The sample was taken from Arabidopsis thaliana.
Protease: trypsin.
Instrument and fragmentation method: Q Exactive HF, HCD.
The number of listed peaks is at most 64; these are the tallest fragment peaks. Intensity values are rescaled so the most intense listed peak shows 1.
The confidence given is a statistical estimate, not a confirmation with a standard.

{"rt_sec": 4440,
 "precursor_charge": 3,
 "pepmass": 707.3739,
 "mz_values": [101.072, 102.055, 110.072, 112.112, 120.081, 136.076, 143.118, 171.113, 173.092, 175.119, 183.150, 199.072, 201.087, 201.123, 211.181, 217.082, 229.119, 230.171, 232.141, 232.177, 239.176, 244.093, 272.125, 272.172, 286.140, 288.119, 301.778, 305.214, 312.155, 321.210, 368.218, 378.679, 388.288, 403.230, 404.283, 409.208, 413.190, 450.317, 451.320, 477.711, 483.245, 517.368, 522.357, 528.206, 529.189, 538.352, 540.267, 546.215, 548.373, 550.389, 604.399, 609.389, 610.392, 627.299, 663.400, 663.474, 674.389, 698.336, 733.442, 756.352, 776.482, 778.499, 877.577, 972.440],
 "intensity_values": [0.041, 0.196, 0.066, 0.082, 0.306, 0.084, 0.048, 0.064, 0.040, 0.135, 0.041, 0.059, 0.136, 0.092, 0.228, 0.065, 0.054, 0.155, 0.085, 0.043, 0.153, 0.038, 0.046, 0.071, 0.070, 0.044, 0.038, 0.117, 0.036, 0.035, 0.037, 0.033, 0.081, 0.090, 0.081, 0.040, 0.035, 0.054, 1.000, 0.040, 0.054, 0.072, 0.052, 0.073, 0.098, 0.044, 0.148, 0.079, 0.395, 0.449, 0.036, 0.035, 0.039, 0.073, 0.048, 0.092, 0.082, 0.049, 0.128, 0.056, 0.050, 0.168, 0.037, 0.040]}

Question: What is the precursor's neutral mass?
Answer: 2119.100 Da = 3 × (m/z − 1.00728).

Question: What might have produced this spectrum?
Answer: {"QDSNTPLSEAEAVDLVK(tmtpro)": "high, 99%"}

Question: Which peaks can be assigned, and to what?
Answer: 101.072 [a1], 102.055 [immonium E], 244.093 [b2], 272.125 [int. AEA], 286.140 [int. AVD], 288.119 [int. SEA], 305.214 [intact tag], 451.320 [y1], 528.206 [b5-18], 529.189 [b5-17], 546.215 [b5], 550.389 [y2], 627.299 [int. PLSEAE], 663.474 [y3], 756.352 [b7], 778.499 [y4], 877.577 [y5]

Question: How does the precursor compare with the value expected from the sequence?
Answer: With a calculated m/z of 707.3729, the error comes to +1.4 ppm.

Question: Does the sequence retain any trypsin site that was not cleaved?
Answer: Missed cleavages: none.